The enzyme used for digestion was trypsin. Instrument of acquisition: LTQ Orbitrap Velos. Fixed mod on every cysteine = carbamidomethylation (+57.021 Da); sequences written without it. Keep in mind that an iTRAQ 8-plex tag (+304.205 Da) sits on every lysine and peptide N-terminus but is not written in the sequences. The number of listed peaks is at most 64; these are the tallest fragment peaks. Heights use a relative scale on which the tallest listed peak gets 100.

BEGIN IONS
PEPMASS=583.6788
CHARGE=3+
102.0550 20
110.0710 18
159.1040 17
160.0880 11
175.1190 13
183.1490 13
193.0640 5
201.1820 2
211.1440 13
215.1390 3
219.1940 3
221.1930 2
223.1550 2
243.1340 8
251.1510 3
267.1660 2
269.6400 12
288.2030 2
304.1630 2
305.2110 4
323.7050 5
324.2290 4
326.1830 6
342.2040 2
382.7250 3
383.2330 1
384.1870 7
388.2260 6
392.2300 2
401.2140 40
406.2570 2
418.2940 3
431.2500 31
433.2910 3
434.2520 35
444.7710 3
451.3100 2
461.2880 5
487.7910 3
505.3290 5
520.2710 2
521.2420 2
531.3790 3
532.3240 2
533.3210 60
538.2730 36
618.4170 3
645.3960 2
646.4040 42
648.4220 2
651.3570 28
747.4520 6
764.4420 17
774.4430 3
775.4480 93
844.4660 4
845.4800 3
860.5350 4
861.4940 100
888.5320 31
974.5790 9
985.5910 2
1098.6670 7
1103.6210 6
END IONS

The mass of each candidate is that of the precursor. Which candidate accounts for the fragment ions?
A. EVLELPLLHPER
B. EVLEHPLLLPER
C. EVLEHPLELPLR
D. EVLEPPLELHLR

A - EVLELPLLHPER.

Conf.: 99%
Assigned peaks: 102.0550 [E immonium]; 110.0710 [H immonium]; 175.1190 [y1]; 183.1490 [internal LP-28]; 211.1440 [internal LP]; 215.1390 [internal LE-28]; 223.1550 [internal LH-28]; 243.1340 [internal LE]; 251.1510 [internal LH]; 269.6400 [y4(2+)]; 304.1630 [y2]; 305.2110 [tag ion]; 324.2290 [internal LPL]; 326.1830 [y5(2+)]; 342.2040 [internal VLE]; 382.7250 [y6(2+)]; 384.1870 [y3-17]; 401.2140 [y3]; 406.2570 [a1]; 431.2500 [y7(2+)]; 434.2520 [b1]; 461.2880 [internal PLLH]; 487.7910 [y8(2+)]; 505.3290 [a2]; 521.2420 [y4-17]; 533.3210 [b2]; 538.2730 [y4]; 618.4170 [a3]; 646.4040 [b3]; 651.3570 [y5]; 747.4520 [a4]; 764.4420 [y6]; 775.4480 [b4]; 844.4660 [y7-17]; 860.5350 [a5]; 861.4940 [y7]; 888.5320 [b5]; 974.5790 [y8]; 985.5910 [b6]; 1098.6670 [b7]; 1103.6210 [y9]